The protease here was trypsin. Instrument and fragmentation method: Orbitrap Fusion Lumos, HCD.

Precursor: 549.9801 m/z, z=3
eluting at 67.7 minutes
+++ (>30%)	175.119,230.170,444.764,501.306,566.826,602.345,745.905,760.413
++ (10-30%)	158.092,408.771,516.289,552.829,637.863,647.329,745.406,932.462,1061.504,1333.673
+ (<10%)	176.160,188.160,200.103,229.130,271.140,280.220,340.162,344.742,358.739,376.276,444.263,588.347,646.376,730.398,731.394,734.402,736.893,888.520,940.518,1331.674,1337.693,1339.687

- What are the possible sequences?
  [TMT6plex]-K[TMT6plex]EGDLMAAQAR (very high)

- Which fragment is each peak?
  b4++ = 444.764, b6++ = 566.826, b7++ = 602.345, y7 = 760.413, tag ion = 230.170, b5++ = 501.306, y1 = 175.119, y5 = 516.289, b8++ = 637.863, y6 = 647.329, y9 = 932.462, y10 = 1061.504, y1-NH3 = 158.092, b2++ = 358.739, y2-NH3 = 229.130, b4 = 888.520, internal-AQ = 200.103, internal-AAQ = 271.140

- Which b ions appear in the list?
  b2, b4, b5, b6, b7 and b8.

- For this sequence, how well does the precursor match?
  The calculated value is m/z 549.9799, and the resulting error is +0.3 ppm.